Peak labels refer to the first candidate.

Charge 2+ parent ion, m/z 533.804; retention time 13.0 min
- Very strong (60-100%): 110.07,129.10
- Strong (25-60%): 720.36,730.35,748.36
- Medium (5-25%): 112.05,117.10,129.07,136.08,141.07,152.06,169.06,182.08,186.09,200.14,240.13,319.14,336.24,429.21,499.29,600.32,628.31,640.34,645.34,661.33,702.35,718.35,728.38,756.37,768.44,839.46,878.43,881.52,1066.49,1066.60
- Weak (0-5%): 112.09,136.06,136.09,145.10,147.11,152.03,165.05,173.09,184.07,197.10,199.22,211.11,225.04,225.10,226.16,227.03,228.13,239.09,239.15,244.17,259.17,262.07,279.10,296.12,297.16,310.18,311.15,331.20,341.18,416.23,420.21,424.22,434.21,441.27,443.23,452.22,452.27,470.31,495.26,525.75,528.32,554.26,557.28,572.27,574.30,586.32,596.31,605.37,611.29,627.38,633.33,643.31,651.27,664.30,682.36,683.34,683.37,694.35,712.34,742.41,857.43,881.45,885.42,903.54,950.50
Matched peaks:
182.08 → y1
640.34 → y5
768.44 → y6
881.52 → y7
441.27 → y7^2
186.09 → b2
169.06 → b2-17
1066.60 → precursor
112.09 → Imm-R-17
136.08 → Imm-Y
Putative peptide: GQLKSRKSY
Estimated probability: 0.90
Elemental formula: C46H79N15O14; Theoretical neutral mass: 1065.5931 Da; Source protein: THO complex subunit 2 (THOC2, Q8NI27); Observed mass: 1065.593 Da
Probably co-isolated: GQKEEAKNY/2 at m/z 533.76, with y2 296.12, y3 424.22, b4 443.23, y4 495.26, b5 572.27

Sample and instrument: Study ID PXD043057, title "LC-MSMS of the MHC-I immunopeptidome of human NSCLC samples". Taxonomy: Homo sapiens. Conditions of this sample: material: lung tumor tissue; clinical group: non-small cell lung carcinoma; extract: MHC class I immunoprecipitation (W6/32), eluted peptides. Prep note: protease digestion skipped. Spectra were acquired on orbitrap.